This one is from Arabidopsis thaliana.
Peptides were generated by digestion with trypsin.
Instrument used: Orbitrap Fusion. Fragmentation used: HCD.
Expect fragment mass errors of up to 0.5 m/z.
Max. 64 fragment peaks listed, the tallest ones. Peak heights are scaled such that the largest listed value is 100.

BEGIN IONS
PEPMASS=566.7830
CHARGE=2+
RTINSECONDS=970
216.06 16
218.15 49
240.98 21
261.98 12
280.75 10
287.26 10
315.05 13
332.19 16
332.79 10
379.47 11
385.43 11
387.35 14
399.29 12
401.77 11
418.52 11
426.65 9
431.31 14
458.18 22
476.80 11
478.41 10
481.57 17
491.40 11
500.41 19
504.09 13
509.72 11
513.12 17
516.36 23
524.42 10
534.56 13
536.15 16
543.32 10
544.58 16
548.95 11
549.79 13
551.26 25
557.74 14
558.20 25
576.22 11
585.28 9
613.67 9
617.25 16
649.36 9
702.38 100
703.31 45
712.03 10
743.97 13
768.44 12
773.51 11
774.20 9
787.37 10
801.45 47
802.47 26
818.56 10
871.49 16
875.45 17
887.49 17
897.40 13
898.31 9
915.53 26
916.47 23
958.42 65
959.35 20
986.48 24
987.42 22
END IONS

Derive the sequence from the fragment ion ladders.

Precursor (2+) at m/z 566.7830: neutral mass 1131.551 Da.

y series, read from the C-terminus, beginning at water plus a proton (19.018):
y2 218.15: +199.13 = a gap, perhaps A + K/Q
y3 332.19: +114.04 = N
y4 431.31: +99.12 = V
y(n) 617.25: +185.94 = a gap, perhaps W, or A + D, or E + G, or S + V
y(n) 875.45: +258.20 = tentatively E + E
Beyond the last y ion, up to the whole peptide (MH+): 257.11 = a gap, perhaps A + W, or E + K/Q, or R + T

Beginning at a proton (1.007), read the b ions from the N-terminus:
b(n) 387.35: +386.34 = a gap that this step does not resolve
b(n) 702.38: +315.03 = a gap, perhaps E + W
b(n) 801.45: +99.07 = V
b(n) 915.53: +114.08 = N
b(n) 986.48: +70.95 = A
Beyond the last b ion, up to the whole peptide (MH+, less water): 128.07 = K/Q

From b 387.35, y 875.45 and the neutral mass: 129.23 = E
From b 387.35, y 617.25 and the neutral mass: 128.97 = E

From these steps alone: [257.11]EE[185.94]VNA(K/Q).

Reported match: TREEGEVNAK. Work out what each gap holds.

257.11 Da is TR, whose residues add up to 257.149.
185.94 Da is GE, whose residues add up to 186.064.
Peptide mass: 1131.552 Da (calculated).

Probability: 99%
Labelled peaks:
- b6, 702.38
- y2, 218.15
- b7, 801.45
- b6 M+1, 703.31
- b7 M+1, 802.47
- b8, 915.53
- b9, 986.48
- b4 or y9++, 516.36
- y8, 875.45
- y6, 617.25
- y3, 332.19
- b3, 387.35
- prec-H2O++, 557.74
- y4, 431.31
- y5-NH3, 543.32
- y5++, 280.75